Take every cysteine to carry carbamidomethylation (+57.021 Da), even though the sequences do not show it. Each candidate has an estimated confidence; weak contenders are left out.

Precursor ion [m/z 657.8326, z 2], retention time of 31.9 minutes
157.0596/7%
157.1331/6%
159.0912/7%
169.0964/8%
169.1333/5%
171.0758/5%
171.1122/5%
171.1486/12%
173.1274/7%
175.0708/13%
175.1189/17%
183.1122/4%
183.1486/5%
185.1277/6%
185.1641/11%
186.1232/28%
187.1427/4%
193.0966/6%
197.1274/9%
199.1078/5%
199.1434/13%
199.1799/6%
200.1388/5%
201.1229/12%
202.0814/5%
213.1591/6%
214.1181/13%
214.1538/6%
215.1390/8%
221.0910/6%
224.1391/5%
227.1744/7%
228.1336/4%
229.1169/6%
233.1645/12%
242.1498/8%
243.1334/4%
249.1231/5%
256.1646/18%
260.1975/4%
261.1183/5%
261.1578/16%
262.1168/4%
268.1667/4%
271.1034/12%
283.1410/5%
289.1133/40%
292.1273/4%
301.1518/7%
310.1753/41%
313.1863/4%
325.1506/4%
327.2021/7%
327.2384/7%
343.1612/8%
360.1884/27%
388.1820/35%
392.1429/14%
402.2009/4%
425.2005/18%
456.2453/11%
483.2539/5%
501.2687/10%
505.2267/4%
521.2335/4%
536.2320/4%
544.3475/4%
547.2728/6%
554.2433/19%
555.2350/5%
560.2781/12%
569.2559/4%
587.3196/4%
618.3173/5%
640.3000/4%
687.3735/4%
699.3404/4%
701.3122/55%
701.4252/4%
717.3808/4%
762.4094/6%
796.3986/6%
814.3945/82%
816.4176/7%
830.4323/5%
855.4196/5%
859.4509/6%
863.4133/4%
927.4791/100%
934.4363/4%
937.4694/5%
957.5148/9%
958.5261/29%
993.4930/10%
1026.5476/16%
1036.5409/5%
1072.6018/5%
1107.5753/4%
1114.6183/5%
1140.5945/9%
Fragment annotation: 157.0596 -> b2-H2O, 175.0708 -> b2, 185.1641 -> internal VL-CO, 186.1232 -> internal NV-CO, 199.1799 -> internal LL-CO, 202.0814 -> internal SN, 213.1591 -> internal VL, 214.1181 -> internal NV, 227.1744 -> internal LL, 233.1645 -> internal LF-CO, 261.1183 -> a3, 261.1578 -> internal LF, 271.1034 -> b3-H2O, 283.1410 -> internal SNV-H2O, 289.1133 -> b3, 301.1518 -> internal SNV, 310.1753 -> y2, 327.2021 -> internal NVL, 360.1884 -> a4, 388.1820 -> b4, 392.1429 -> internal FED, 425.2005 -> y3, 483.2539 -> b5-H2O, 501.2687 -> b5, 505.2267 -> internal LFED, 536.2320 -> y4-H2O, 554.2433 -> y4, 701.3122 -> y5, 814.3945 -> y6, 927.4791 -> y7, 1026.5476 -> y8, 1140.5945 -> y9
Likeliest peptide: SSNVLLFEDYK 0.99
Elemental formula: C60H91N13O20; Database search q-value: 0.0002; Measured neutral mass: 1313.651 Da; Order taken from the database: Y10-K11

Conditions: Sample: Nicotiana benthamiana. The sample: material: leaf; treatment: biotin labelling; time: 30 min; extract: streptavidin enrichment of biotinylated proteins. The peptides come from proteins digested with trypsin. Data were collected with HCD fragmentation on Q Exactive.